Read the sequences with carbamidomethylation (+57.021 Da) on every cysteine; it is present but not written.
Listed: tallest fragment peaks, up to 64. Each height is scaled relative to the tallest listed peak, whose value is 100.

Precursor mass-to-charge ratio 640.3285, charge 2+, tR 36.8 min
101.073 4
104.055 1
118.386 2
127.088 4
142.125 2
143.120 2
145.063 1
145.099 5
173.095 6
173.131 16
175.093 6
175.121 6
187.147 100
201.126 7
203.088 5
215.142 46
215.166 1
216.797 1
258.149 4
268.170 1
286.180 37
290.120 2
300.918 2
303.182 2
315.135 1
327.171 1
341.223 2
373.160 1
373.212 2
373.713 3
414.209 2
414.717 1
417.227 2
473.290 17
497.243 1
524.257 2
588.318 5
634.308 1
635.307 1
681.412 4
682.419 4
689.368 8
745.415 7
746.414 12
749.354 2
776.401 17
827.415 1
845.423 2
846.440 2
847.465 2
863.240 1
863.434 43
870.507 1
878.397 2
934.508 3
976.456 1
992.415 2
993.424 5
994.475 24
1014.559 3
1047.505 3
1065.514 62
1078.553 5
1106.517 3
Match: TIAMSSTDGLQR
Assignment confidence: 99%
Alternative assignments: n/a
Elemental formula: C51H90N16O20S | Calculated monoisotopic mass: 1278.6238 Da | Mass error: +14.6 ppm | Explained intensity: 75% | Cleavages seen: 9 of 11 | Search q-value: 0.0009 | Source protein: ATP synthase subunit beta (atpD, A0A2X0QPK8) | Species: Brochothrix thermosphacta | Order taken from the database: T1-I2, G9-L10
Peaks accounted for: y(1) = 175.121, y(2) = 303.182, y(4) = 473.290, y(5) = 588.318, y(6) = 689.368, y(7) = 776.401, y(8) = 863.434, y(9) = 994.475, y(10) = 1065.514, b(2) = 215.142, b(3) = 286.180, b(4) = 417.227, y(8)-H2O = 845.423, y(10)-H2O = 1047.505, y(10)-H2O²⁺ = 524.257, b(3)-H2O = 268.170, a(2) = 187.147, AM-CO internal = 175.093, AM internal = 203.088, AMS internal = 290.120, imm Q = 101.073, imm M = 104.055

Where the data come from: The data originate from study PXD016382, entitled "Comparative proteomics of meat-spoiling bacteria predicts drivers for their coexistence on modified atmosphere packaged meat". Sample conditions: material: bacterial cells; medium: meat simulation medium; time: exponential growth phase. The proteins had been digested by trypsin. Spectra were acquired by HCD fragmentation; the instrument was Q Exactive HF-X.